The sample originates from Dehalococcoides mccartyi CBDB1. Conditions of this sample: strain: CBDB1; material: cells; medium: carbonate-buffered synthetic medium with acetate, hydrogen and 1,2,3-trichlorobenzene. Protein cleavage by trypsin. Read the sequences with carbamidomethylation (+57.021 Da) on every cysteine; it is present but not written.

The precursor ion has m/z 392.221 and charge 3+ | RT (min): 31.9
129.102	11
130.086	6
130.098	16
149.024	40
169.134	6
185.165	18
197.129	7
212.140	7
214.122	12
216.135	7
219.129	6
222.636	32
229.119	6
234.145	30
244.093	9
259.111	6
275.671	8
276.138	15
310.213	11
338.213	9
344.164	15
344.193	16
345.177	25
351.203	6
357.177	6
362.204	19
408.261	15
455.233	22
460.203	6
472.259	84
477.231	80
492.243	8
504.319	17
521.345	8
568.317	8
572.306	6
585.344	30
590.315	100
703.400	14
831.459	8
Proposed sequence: KM(ox)PVILDQSK
Certainty: very strong
Modifications: oxidation on M2 | Calculated mass: 1173.6427 Da | Protein's organism: Dehalococcoides mccartyi
Fragment assignments:
129.10  y1-H2O
130.09  y1-NH3
169.13  internal PV-CO
197.13  internal PV
212.14  b2-CH4SO
216.14  y2-H2O
229.12  internal LD
234.15  y2
244.09  internal DQ
259.11  b2-NH3
276.14  b2
310.21  internal PVI
344.16  internal M(ox)PV
344.19  y3-H2O
345.18  y3-NH3
357.18  internal LDQ
362.20  y3
408.26  b4-CH4SO
455.23  b4-NH3
460.20  y4-NH3
472.26  b4
477.23  y4
521.35  b5-CH4SO
568.32  b5-NH3
572.31  y5-H2O
585.34  b5
590.32  y5
703.40  y6